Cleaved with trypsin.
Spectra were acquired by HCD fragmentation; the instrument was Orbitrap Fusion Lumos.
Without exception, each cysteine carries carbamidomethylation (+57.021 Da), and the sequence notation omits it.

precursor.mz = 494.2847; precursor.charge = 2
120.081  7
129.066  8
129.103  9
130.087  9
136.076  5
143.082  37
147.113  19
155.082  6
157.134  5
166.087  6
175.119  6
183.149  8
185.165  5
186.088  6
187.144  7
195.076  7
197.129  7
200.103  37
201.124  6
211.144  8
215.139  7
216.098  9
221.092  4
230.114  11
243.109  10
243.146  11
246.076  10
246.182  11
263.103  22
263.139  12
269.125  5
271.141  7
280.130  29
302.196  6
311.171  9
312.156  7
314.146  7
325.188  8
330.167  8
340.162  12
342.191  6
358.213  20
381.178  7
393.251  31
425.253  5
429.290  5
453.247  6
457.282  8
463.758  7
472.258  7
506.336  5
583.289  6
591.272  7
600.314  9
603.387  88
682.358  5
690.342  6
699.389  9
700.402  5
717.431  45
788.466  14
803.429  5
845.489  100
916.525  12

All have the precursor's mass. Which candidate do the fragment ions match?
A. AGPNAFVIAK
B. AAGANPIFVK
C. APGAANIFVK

(B)
Matched b and y ion counts: 4 for A, 13 for B and 5 for C.

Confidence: 0.99
Assignments: 147.113 is y1+; 246.182 is y2+; 393.251 is y3+; 506.336 is y4+; 603.387 is y5+; 302.196 is y5++; 717.431 is y6+; 788.466 is y7+; 845.489 is y8+; 916.525 is y9+; 143.082 is b2+; 200.103 is b3+; 271.141 is b4+; 129.103 is y1-H2O+; 130.087 is y1-NH3+; 700.402 is y6-NH3+; 243.146 is a4+; 129.066 is internal AG; 183.149 is internal PI-CO; 186.088 is internal AN; 211.144 is internal PI; 243.109 is internal GAN; 314.146 is internal AGAN; 325.188 is internal NPI; 340.162 is internal GANP; 358.213 is internal PIF; 457.282 is internal PIFV; 472.258 is internal NPIF; 120.081 is immonium F